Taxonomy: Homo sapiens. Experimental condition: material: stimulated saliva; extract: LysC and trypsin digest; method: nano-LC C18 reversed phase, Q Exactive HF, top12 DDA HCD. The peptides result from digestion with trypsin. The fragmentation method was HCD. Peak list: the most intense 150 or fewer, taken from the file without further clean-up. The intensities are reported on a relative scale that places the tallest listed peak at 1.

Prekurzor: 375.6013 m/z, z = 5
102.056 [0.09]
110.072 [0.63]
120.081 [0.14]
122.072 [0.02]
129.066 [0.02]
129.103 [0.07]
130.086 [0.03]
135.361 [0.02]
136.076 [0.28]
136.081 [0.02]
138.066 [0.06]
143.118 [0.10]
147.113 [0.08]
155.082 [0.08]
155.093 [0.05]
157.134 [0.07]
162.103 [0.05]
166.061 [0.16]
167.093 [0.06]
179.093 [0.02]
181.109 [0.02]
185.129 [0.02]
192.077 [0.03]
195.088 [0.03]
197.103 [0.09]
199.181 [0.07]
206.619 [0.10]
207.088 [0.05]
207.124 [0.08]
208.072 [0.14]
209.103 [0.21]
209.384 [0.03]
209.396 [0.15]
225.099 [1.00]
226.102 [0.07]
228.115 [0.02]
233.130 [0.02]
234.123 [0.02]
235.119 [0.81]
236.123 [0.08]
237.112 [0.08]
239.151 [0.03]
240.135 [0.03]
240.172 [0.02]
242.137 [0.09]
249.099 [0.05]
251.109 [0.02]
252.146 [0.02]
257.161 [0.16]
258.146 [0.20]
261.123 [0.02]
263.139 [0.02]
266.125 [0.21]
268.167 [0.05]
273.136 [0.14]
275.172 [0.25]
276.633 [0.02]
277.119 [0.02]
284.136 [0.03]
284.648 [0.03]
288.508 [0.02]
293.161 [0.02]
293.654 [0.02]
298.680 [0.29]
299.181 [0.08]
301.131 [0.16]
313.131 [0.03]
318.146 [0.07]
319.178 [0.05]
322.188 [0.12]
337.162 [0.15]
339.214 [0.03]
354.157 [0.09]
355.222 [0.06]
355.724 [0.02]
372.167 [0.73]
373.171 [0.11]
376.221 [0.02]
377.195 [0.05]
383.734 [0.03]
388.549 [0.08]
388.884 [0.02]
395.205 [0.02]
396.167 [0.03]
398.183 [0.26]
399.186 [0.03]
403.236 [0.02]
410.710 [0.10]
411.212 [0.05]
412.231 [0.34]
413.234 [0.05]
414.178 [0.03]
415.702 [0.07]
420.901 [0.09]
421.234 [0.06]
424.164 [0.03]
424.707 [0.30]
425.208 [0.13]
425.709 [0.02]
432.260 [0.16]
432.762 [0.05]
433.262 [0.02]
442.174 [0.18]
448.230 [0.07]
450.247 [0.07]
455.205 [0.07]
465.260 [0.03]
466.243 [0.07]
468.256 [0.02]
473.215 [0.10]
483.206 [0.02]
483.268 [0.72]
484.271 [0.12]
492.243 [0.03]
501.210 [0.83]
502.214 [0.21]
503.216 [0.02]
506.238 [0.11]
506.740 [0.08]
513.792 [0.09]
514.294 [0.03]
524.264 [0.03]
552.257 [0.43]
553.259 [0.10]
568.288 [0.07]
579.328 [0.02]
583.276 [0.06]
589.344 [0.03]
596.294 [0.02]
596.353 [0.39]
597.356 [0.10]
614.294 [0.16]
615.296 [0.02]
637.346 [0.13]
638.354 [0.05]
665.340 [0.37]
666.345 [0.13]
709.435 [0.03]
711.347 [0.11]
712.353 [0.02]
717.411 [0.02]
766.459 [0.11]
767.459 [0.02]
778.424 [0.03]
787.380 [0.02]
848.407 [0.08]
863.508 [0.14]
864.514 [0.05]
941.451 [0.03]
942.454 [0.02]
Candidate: SHFELPHYPGLLAHQK [0.99]
Modified residues: none; Chemical formula: C88H128N24O22; Calculated mass: 1872.9635 Da; Error: +3.5 ppm; Bonds covered: 14 of 15; Neutral mass: 1872.970 Da; Stretches of unproven order: S1-H2
Peak labels: y1 (147.113), y2 (275.172), y3 (412.231), y3 2+ (206.619), y4 (483.268), y4 2+ (242.137), y5 (596.353), y5 2+ (298.680), y6 (709.435), y6 2+ (355.222), y7 (766.459), y7 2+ (383.734), y8 (863.508), y8 2+ (432.260), y8 3+ (288.508), y9 2+ (513.792), y10 3+ (388.549), y11 3+ (420.901), b2 (225.099), b3 (372.167), b4 (501.210), b4 2+ (251.109), b5 (614.294), b6 (711.347), b7 (848.407), b7 2+ (424.707), b8 2+ (506.238), b10 2+ (583.276), y1-H2O (129.103), y1-NH3 (130.086), y2-H2O (257.161), y2-NH3 (258.146), y3-NH3 (395.205), y4-H2O (465.260), y4-NH3 (466.243), y5-NH3 (579.328), b2-H2O (207.088), b3-H2O (354.157), b7-H2O 2+ (415.702), a2 (197.103), a4 (473.215), int PG (155.082), int LA-CO (157.134), int AH-CO (181.109), int LA (185.129), int PH-CO (207.124), int AH (209.103), int YP-CO (233.130), int PH (235.119), int YP (261.123), int HQ (266.125), int PGL (268.167), int HY-CO (273.136), int FE (277.119), int HY (301.131), int YPG (318.146), int LAH (322.188), int AHQ (337.162), int HFE-H2O (396.167), int PHY (398.183), int HFE (414.178), int LAHQ (450.247), int HYPG (455.205), int PHYPG (552.257), int PGLLAH (589.344), int PHYPGL (665.340), immonium E (102.056), immonium H (110.072), immonium F (120.081), immonium Y (136.076), b2 isotope (226.102), int PH isotope (236.123), y5 2+ isotope (299.181), y6 2+ isotope (355.724), b3 isotope (373.171), y10 3+ isotope (388.884), int PHY isotope (399.186), y3 isotope (413.234), y11 3+ isotope (421.234), b7 2+ isotope (425.208), b7 2+ 2nd isotope (425.709), y8 2+ isotope (432.762), y8 2+ 2nd isotope (433.262), y4 isotope (484.271), b4 isotope (502.214), b4 2nd isotope (503.216), b8 2+ isotope (506.740), y9 2+ isotope (514.294), int PHYPG isotope (553.259), y5 isotope (597.356), b5 isotope (615.296), int PHYPGL isotope (666.345), b6 isotope (712.353), y7 isotope (767.459), y8 isotope (864.514)